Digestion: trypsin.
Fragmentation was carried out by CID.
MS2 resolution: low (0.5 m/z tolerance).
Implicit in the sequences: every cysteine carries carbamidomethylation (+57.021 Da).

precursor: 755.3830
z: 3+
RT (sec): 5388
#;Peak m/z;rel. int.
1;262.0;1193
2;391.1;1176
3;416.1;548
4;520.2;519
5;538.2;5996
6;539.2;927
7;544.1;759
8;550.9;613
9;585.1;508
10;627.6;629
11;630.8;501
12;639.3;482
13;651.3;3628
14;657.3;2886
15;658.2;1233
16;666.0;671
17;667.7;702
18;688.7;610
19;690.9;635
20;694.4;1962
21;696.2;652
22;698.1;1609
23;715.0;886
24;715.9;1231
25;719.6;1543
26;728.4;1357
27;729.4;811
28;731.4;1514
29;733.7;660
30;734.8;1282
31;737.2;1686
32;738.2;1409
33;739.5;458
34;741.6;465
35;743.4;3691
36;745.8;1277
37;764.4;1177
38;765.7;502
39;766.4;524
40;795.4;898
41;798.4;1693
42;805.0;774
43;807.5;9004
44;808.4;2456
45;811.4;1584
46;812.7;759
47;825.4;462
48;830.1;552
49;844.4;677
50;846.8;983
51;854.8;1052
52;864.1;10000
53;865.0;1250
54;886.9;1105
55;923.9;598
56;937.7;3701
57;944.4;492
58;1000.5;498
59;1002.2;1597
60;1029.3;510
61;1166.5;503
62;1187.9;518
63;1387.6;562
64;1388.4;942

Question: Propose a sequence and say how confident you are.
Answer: NPFGQIPAFQDGDLLLFESR
Estimated confidence: 98%

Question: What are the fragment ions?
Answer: 262.0 y2, 391.1 y3, 416.1 b4, 520.2 y4-H2O, 538.2 y4, 539.2 y4 13C, 544.1 b5, 550.9 b10++, 639.3 b6-H2O, 651.3 y5, 657.3 b6, 658.2 b6 13C, 694.4 b13++, 764.4 y6, 795.4 y14-H2O++, 798.4 b15-H2O++, 807.5 b15++, 825.4 b8, 854.8 b16-H2O++, 864.1 b16++, 937.7 b17++, 1002.2 b18++, 1387.6 b13

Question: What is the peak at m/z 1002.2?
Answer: The peak at m/z 1002.2 is assigned to b18++, which represents the first 18 residues (NPFGQIPAFQDGDLLLFE), charge 2+.

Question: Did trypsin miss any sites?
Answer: There are none.